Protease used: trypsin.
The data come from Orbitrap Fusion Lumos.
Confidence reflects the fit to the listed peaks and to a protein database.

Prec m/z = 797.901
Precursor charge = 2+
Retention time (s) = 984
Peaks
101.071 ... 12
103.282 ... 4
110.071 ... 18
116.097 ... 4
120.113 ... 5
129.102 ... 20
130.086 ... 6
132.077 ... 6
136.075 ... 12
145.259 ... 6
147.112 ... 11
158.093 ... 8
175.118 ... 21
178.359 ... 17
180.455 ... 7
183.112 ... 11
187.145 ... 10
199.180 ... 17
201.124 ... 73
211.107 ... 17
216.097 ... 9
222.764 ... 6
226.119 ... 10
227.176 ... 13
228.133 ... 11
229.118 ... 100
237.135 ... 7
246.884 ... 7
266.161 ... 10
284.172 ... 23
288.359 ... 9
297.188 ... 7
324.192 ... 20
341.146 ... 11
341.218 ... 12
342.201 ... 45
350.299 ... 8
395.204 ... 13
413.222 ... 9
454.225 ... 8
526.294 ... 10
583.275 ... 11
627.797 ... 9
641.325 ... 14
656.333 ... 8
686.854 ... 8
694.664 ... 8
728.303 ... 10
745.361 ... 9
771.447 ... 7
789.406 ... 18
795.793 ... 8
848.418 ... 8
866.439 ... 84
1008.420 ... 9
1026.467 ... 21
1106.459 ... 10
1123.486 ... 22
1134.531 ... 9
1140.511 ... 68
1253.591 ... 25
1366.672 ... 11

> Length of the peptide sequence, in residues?
It has 13 residues.

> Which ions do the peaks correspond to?
y1 +K at 147.11 | y2 +H at 284.17 | y4 +IE at 526.29 | y5 +D at 641.33 | y7 +PQ at 866.44 | y8 +C(+57.02) at 1026.47 | y9 +N at 1140.51 | y10 +I at 1253.59 | y11 +I at 1366.67 | b2 +EV at 229.12 | b3 +I at 342.20 | y1-H2O at 129.10 | y1-NH3 at 130.09 | y2-H2O at 266.16 | y3-H2O at 395.20 | y7-H2O at 848.42 | y9-NH3 at 1123.49 | b2-H2O at 211.11 | b3-H2O at 324.19 | a2 at 201.12 | int. II-CO at 199.18 | int. PQ at 226.12 | int. II at 227.18 | int. IN at 228.13 | int. PQD at 341.15 | int. IIN at 341.22 | int. PQDIE at 583.28 | imm(Q) at 101.07 | imm(H) at 110.07

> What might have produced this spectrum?
#1 EVIINC(+57.02)PQDIEHK (prob. 0.99)

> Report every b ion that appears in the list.
b2 and b3.

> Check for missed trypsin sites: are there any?
The peptide contains none.

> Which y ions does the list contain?
y1, y2, y4, y5, y7, y8, y9, y10 and y11.

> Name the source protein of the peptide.
Transcriptional regulator, LuxR family (VC_A0952, Q9KKZ8), residues 85 to 97.